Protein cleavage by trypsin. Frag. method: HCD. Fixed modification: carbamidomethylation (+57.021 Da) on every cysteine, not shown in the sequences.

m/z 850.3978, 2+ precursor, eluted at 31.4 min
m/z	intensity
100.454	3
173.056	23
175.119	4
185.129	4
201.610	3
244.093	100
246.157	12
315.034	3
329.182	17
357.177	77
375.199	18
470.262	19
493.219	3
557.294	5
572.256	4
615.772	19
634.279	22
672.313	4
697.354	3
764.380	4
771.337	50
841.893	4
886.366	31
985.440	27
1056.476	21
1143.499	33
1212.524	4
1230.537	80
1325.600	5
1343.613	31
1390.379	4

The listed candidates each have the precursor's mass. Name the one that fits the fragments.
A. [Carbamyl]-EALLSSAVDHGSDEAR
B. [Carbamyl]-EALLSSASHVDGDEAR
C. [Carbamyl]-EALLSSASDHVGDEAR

[Carbamyl]-EALLSSAVDHGSDEAR, candidate A.

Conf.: fairly confident
Peak annotations: b1 at 173.056 | y1 at 175.119 | internal AL at 185.129 | b2 at 244.093 | y2 at 246.157 | a3 at 329.182 | b3 at 357.177 | y3 at 375.199 | b4 at 470.262 | y9++ at 493.219 | b5 at 557.294 | y11++ at 572.256 | y12++ at 615.772 | y6 at 634.279 | y13++ at 672.313 | b7-H2O at 697.354 | y15++ at 764.380 | y7 at 771.337 | parent-NH3++ at 841.893 | y8 at 886.366 | y9 at 985.440 | y10 at 1056.476 | y11 at 1143.499 | y12-H2O at 1212.524 | y12 at 1230.537 | b13 at 1325.600 | y13 at 1343.613